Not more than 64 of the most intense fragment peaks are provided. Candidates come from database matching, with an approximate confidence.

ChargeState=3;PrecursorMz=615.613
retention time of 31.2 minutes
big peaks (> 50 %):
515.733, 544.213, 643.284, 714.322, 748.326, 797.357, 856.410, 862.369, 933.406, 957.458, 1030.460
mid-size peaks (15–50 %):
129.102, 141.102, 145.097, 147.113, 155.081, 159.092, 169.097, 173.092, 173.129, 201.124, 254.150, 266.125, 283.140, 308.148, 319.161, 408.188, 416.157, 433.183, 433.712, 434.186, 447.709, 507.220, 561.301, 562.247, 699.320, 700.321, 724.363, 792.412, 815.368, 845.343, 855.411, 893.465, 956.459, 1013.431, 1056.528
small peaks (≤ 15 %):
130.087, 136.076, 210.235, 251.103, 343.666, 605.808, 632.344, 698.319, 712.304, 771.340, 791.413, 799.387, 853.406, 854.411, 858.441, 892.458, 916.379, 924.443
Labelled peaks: y(1) (147.11), y(3) (319.16), y(4) (434.19), y(5) (562.25), y(6) (748.33), y(7) (862.37), y(8) (933.41), y(9) (1030.46), y(9) 2+ (515.73), b(3) (416.16), b(4) (544.21), b(5) (643.28), b(6) (714.32), b(7) (815.37), b(7) 2+ (408.19), y(1)-H2O (129.10), y(1)-NH3 (130.09), y(7)-NH3 (845.34), y(8)-NH3 (916.38), y(9)-NH3 (1013.43), y(9)-NH3 2+ (507.22), b(7)-H2O (797.36), b(8)-H2O 2+ (447.71), a(2) (251.10), int(PA-CO) (141.10), int(AT-CO) (145.10), int(AT-H2O) (155.08), int(PA) (169.10), int(AT) (173.09), int(HQ) (266.13), int(PAN) (283.14), int(PANWQD) (712.30), imm Y (136.08), imm W (159.09)
Peptide matches:
* DYHQVATPANWQDGDK | very high
Modified residues: none
Molecular formula: C80H113N23O28
Calculated monoisotopic mass: 1843.8125 Da
Share of listed intensity explained: 66%
Cleavages seen: 12 of 15
Source protein: Rehydrin (slr1198, P73348)
Protein positions: 161-176
Measured neutral mass: 1843.817 Da
Peptide ends: one end was not made by the enzyme
Residues whose order the peaks leave open: D1-H3, G14-D15

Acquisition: Species: Synechocystis sp. PCC 6803 substr. GT-I. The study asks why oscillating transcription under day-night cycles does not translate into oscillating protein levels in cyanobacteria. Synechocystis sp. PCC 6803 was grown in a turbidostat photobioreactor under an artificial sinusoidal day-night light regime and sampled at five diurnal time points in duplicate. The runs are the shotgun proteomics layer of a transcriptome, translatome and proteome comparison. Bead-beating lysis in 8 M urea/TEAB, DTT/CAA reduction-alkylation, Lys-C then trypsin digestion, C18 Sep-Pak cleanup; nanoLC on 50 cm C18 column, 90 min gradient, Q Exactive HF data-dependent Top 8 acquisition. Experimental condition: strain: PCC 6803 substrain GT-I; material: cells; medium: BG-11; setting: turbidostat photobioreactor, artificial day-night light regime, 7% CO2. Protease: trypsin. Precursors were fragmented using HCD; instrument: Q Exactive HF.